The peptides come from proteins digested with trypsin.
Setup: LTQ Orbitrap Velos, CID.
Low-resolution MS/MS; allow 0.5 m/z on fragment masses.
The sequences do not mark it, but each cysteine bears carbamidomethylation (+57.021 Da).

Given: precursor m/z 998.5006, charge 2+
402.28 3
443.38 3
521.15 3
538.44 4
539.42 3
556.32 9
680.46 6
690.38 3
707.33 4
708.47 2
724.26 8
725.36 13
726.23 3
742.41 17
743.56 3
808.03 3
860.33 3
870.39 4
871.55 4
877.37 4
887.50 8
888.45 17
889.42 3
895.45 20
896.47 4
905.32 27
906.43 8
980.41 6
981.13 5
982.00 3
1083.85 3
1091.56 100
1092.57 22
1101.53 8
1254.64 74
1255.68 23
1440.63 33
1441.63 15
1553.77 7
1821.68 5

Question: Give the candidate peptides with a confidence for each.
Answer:
- SQNLLWYPVSQYDNIR | 99%

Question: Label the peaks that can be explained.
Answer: 402.28 -> y3, 443.38 -> b4, 538.44 -> b5-H2O, 556.32 -> b5, 680.46 -> y5, 724.26 -> b6-H2O, 725.36 -> b6-NH3, 726.23 -> b6-NH3 isotope, 742.41 -> b6, 743.56 -> b6 isotope, 887.50 -> b7-H2O, 888.45 -> b7-NH3, 889.42 -> b7-NH3 isotope, 895.45 -> y7, 896.47 -> y7 isotope, 905.32 -> b7, 906.43 -> b7 isotope, 1091.56 -> y9, 1092.57 -> y9 isotope, 1101.53 -> b9, 1254.64 -> y10, 1255.68 -> y10 isotope, 1440.63 -> y11, 1441.63 -> y11 isotope, 1553.77 -> y12

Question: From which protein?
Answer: chitinase (BN1723_014050, A0A0G4M0V4), residues 633 to 648; the same sequence is also encoded elsewhere (other genes: 1).

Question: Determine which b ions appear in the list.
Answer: b4, b5, b6, b7 and b9.

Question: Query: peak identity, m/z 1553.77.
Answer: The signal at m/z 1553.77 corresponds to y12, namely the last 12 residues (LWYPVSQYDNIR), charge 1+.